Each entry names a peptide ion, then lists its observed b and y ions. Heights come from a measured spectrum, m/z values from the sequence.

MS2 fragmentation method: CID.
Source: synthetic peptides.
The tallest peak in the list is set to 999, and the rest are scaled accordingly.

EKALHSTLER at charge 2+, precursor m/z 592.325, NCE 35
175.119 , 75 "y1"
258.145 , 104 "b2"
290.166 , 9 "b5 2+"
303.166 , 54 "y5 2+"
304.162 , 101 "y2"
329.182 , 140 "b3"
384.206 , 30 "b7 2+"
417.246 , 60 "y3"
428.238 , 86 "y7 2+"
442.266 , 243 "b4"
463.756 , 311 "y8 2+"
505.269 , 111 "b9 2+"
518.293 , 198 "y4"
527.804 , 974 "y9 2+"
579.325 , 482 "b5"
605.325 , 760 "y5"
666.357 , 62 "b6"
742.384 , 999 "y6"
767.405 , 35 "b7"
855.468 , 369 "y7"
880.489 , 34 "b8"
926.505 , 619 "y8"
1009.531 , 176 "b9"
1054.600 , 71 "y9"

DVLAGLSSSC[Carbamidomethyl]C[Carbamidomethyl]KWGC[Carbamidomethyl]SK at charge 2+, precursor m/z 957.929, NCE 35
328.187 , 56 "b3"
394.175 , 43 "y3"
399.224 , 51 "b4"
451.197 , 232 "y4"
456.245 , 151 "b5"
543.220 , 35 "y8 2+"
569.329 , 129 "b6"
586.736 , 27 "y9 2+"
630.252 , 28 "y10 2+"
637.276 , 390 "y5"
639.794 , 30 "b12 2+"
656.361 , 111 "b7"
673.768 , 148 "y11 2+"
730.310 , 92 "y12 2+"
743.393 , 44 "b8"
758.821 , 440 "y13 2+"
761.345 , 40 "b14 2+"
765.371 , 170 "y6"
794.339 , 573 "y14 2+"
830.425 , 40 "b9"
841.360 , 87 "b15 2+"
850.881 , 707 "y15 2+"
884.876 , 149 "b16 2+"
900.416 , 551 "y16 2+"
925.402 , 667 "y7"
990.456 , 49 "b10"
1085.432 , 248 "y8"
1150.487 , 53 "b11"
1172.465 , 359 "y9"
1259.497 , 629 "y10"
1278.582 , 77 "b12"
1346.529 , 999 "y11"
1459.613 , 116 "y12"
1464.661 , 307 "b13"
1516.634 , 424 "y13"
1521.682 , 74 "b14"
1587.671 , 164 "y14"
1681.713 , 93 "b15"
1700.755 , 16 "y15"
1768.745 , 33 "b16"

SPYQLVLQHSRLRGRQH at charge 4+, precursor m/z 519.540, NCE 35
147.417 , 1 "y3 3+"
156.077 , 24 "y1"
166.424 , 1 "y4 3+"
185.092 , 34 "b2"
249.133 , 4 "y4 2+"
256.153 , 3 "y6 3+"
284.135 , 5 "y2"
308.186 , 3 "y7 3+"
327.183 , 2 "y5 2+"
337.197 , 12 "y8 3+"
348.155 , 26 "b3"
382.883 , 13 "y9 3+"
425.569 , 31 "y10 3+"
440.236 , 9 "y3"
461.776 , 22 "y7 2+"
474.933 , 19 "b12 3+"
476.214 , 39 "b4"
496.287 , 287 "y12 3+"
505.292 , 64 "y8 2+"
526.967 , 7 "b13 3+"
533.982 , 700 "y13 3+"
545.974 , 9 "b14 3+"
573.821 , 17 "y9 2+"
577.304 , 999 "b10 2+"
589.298 , 23 "b5"
637.850 , 22 "y10 2+"
640.694 , 77 "b16 3+"
653.359 , 10 "y5"
655.354 , 65 "b11 2+"
663.373 , 152 "y16 3+"
688.366 , 10 "b6"
694.393 , 9 "y11 2+"
711.896 , 14 "b12 2+"
743.927 , 6 "y12 2+"
766.443 , 3 "y6"
789.947 , 1 "b13 2+"
800.469 , 5 "y13 2+"
801.451 , 13 "b7"
818.458 , 3 "b14 2+"
864.498 , 3 "y14 2+"
896.508 , 1 "b15 2+"
922.544 , 1 "y7"
929.509 , 2 "b8"
960.537 , 1 "b16 2+"
994.556 , 1 "y16 2+"
1009.576 , 1 "y8"
1066.568 , 5 "b9"
1274.694 , 1 "y10"
1309.701 , 1 "b11"

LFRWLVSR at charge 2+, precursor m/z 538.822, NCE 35
175.119 , 261 "y1"
261.160 , 178 "b2"
262.151 , 223 "y2"
302.174 , 22 "b4 2+"
361.219 , 170 "y3"
408.250 , 321 "b6 2+"
408.746 , 222 "y6 2+"
417.261 , 276 "b3"
451.766 , 26 "b7 2+"
474.303 , 384 "y4"
482.280 , 151 "y7 2+"
603.340 , 70 "b4"
660.383 , 999 "y5"
716.424 , 233 "b5"
815.493 , 680 "b6"
816.484 , 383 "y6"
902.525 , 419 "b7"
963.552 , 8 "y7"

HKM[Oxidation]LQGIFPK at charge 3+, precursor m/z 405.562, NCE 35
147.113 , 129 "y1"
207.102 , 17 "b3 2+"
244.166 , 262 "y2"
263.644 , 59 "b4 2+"
266.161 , 48 "b2"
281.173 , 22 "y5 2+"
327.673 , 135 "b5 2+"
345.203 , 82 "y6 2+"
356.184 , 30 "b6 2+"
391.234 , 425 "y3"
401.745 , 58 "y7 2+"
412.726 , 72 "b7 2+"
413.197 , 98 "b3"
475.262 , 38 "y8 2+"
486.260 , 999 "b8 2+"
504.318 , 125 "y4"
526.281 , 158 "b4"
534.787 , 447 "b9 2+"
539.310 , 366 "y9 2+"
561.340 , 748 "y5"
654.339 , 52 "b5"
689.398 , 41 "y6"
711.361 , 15 "b6"
802.482 , 21 "y7"
824.445 , 49 "b7"
971.513 , 40 "b8"

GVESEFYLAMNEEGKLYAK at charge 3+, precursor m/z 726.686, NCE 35
218.150 , 4 "y2"
247.652 , 1 "y4 2+"
286.140 , 18 "b3"
340.211 , 18 "y6 2+"
373.172 , 24 "b4"
381.213 , 10 "y3"
469.253 , 20 "y8 2+"
494.297 , 13 "y4"
502.214 , 68 "b5"
526.275 , 50 "y9 2+"
591.795 , 83 "y10 2+"
622.392 , 25 "y5"
627.313 , 270 "y11 2+"
649.283 , 94 "b6"
683.855 , 197 "y12 2+"
765.387 , 327 "y13 2+"
808.456 , 40 "y7"
812.346 , 48 "b7"
838.921 , 625 "y14 2+"
842.880 , 35 "b15 2+"
903.443 , 291 "y15 2+"
925.430 , 52 "b8"
937.499 , 27 "y8"
946.959 , 999 "y16 2+"
980.953 , 44 "b17 2+"
996.467 , 28 "b9"
1016.472 , 28 "b18 2+"
1051.542 , 16 "y9"
1061.014 , 6 "y18 2+"
1127.508 , 15 "b10"
1182.582 , 2 "y10"
1241.551 , 3 "b11"
1253.620 , 3 "y11"
1370.593 , 5 "b12"

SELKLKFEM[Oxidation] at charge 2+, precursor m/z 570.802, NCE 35
166.053 , 36 "y1"
217.082 , 192 "b2"
295.096 , 33 "y2"
330.166 , 76 "b3"
342.175 , 1 "y5 2+"
350.224 , 1 "b6 2+"
406.223 , 73 "y6 2+"
423.758 , 11 "b7 2+"
442.164 , 166 "y3"
458.261 , 53 "b4"
462.765 , 999 "y7 2+"
488.279 , 79 "b8 2+"
527.286 , 26 "y8 2+"
571.345 , 1 "b5"
683.343 , 619 "y5"
699.440 , 84 "b6"
811.438 , 305 "y6"
846.508 , 63 "b7"
924.522 , 186 "y7"
975.551 , 163 "b8"

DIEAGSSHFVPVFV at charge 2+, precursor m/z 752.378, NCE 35
229.118 , 1 "b2"
265.155 , 84 "y2"
358.161 , 1 "b3"
364.223 , 2 "y3"
399.175 , 1 "b8 2+"
429.198 , 1 "b4"
461.276 , 619 "y4"
466.255 , 1 "y8 2+"
486.219 , 1 "b5"
522.243 , 4 "b10 2+"
538.282 , 3 "y10 2+"
560.344 , 5 "y5"
570.770 , 18 "b11 2+"
573.251 , 3 "b6"
620.304 , 42 "b12 2+"
638.322 , 21 "y12 2+"
660.284 , 3 "b7"
693.838 , 297 "b13 2+"
707.413 , 6 "y6"
797.342 , 3 "b8"
844.472 , 1 "y7"
931.504 , 3 "y8"
944.411 , 9 "b9"
1018.536 , 2 "y9"
1043.479 , 999 "b10"
1075.557 , 4 "y10"
1140.532 , 3 "b11"
1146.594 , 4 "y11"
1239.600 , 108 "b12"
1275.637 , 2 "y12"
1386.669 , 2 "b13"